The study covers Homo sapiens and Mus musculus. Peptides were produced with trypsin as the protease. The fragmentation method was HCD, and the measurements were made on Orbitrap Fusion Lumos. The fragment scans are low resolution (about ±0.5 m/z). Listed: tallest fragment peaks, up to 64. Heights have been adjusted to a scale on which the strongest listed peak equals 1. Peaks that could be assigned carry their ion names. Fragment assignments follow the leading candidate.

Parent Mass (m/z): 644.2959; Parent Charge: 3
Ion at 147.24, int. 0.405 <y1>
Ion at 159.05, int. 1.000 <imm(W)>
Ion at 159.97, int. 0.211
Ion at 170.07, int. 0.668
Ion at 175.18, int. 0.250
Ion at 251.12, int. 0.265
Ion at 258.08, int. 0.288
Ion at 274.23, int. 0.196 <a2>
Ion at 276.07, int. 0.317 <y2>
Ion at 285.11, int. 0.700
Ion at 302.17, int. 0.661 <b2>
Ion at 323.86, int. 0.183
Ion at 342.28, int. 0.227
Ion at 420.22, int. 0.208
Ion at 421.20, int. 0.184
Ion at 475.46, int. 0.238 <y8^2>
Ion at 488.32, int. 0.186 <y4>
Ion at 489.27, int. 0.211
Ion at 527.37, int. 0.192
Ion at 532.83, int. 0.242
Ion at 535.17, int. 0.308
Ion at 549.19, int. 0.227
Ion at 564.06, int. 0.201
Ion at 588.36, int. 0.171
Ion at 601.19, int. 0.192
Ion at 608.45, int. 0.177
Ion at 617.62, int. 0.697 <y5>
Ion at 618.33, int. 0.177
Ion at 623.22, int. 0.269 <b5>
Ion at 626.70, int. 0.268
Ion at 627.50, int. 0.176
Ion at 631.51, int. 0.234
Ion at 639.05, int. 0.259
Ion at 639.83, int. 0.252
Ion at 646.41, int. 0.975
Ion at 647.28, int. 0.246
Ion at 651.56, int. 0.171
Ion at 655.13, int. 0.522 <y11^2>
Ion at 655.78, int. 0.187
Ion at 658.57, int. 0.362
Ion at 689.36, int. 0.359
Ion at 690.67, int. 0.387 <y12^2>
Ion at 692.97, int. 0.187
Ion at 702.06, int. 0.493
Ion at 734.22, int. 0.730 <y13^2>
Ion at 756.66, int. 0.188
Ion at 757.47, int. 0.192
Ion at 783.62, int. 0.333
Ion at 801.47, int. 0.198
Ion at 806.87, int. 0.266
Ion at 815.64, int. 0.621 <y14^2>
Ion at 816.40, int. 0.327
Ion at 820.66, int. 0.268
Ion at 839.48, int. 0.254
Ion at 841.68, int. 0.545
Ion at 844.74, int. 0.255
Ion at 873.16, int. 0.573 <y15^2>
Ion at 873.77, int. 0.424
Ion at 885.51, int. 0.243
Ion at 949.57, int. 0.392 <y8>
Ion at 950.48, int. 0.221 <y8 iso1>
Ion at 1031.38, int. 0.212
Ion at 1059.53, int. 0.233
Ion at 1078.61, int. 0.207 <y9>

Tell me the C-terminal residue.
K = lysine.

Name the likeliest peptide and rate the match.
WDYSATEEGM[Oxidation]KEVLEK
Reliability: very high